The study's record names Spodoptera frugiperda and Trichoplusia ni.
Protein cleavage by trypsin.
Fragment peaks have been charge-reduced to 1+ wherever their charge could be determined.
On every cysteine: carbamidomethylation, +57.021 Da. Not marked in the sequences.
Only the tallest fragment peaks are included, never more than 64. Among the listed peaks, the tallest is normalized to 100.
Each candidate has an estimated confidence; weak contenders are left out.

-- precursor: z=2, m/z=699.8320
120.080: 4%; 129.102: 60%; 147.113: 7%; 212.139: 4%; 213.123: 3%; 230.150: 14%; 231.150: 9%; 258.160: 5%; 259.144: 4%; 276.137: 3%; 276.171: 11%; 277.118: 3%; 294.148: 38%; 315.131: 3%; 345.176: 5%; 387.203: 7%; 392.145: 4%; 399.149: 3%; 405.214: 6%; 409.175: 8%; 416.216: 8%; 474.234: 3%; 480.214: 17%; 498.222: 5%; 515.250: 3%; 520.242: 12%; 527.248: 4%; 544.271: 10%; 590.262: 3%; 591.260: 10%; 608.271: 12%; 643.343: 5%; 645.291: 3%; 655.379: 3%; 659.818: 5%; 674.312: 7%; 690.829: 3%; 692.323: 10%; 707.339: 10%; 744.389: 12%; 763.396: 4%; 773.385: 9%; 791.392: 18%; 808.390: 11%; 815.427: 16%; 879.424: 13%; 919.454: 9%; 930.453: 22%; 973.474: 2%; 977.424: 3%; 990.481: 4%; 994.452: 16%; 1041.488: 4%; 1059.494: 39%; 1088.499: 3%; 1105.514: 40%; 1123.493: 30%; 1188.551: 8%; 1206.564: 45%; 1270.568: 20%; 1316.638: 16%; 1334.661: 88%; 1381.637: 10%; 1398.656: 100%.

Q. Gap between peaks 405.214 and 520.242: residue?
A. A difference of 115.028 is observed; it matches aspartate (D), residue mass 115.027.

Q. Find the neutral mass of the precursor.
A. Mass (neutral) 1397.649 Da, computed as (m/z − 1.00728) × 2.

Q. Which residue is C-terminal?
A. Lysine, i.e. K.

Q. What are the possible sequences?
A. KFEDATVQADM(+15.99)K 99%

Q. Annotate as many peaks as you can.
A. 120.080 -> imm F | 129.102 -> y1-18 | 147.113 -> y1 | 230.150 -> y2-64 | 258.160 -> b2-18 | 259.144 -> b2-17 | 276.137 -> y2-18 | 276.171 -> b2 | 277.118 -> y2-17 | 294.148 -> y2 | 315.131 -> int(QAD) | 345.176 -> y3-64 | 387.203 -> b3-18 | 392.145 -> y3-17 | 405.214 -> b3 | 409.175 -> y3 | 416.216 -> y4-64 | 480.214 -> y4 | 520.242 -> b4 | 544.271 -> y5-64 | 590.262 -> y5-18 | 608.271 -> y5 | 643.343 -> y6-64 | 674.312 -> b6-18 | 690.829 -> parent-18^2 | 692.323 -> b6 | 707.339 -> y6 | 744.389 -> y7-64 | 763.396 -> a7 | 773.385 -> b7-18 | 791.392 -> b7 | 808.390 -> y7 | 815.427 -> y8-64 | 879.424 -> y8 | 919.454 -> b8 | 930.453 -> y9-64 | 977.424 -> y9-17 | 990.481 -> b9 | 994.452 -> y9 | 1059.494 -> y10-64 | 1088.499 -> b10-17 | 1105.514 -> b10 | 1123.493 -> y10 | 1188.551 -> b11-64 | 1206.564 -> y11-64 | 1270.568 -> y11 | 1398.656 -> parent

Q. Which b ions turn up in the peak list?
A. b2, b3, b4, b6, b7, b8, b9 and b10.

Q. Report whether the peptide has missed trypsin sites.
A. The missed-cleavage count is 1, with no cut after K1.

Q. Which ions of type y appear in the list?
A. y1, y2, y3, y4, y5, y6, y7, y8, y9, y10 and y11.

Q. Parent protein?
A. Heat shock 70 kDa protein cognate 4 (SFRICE003522.2, A0A2H1WFA2, Spodoptera frugiperda), residues 78 to 89 (shared; other genes: 3).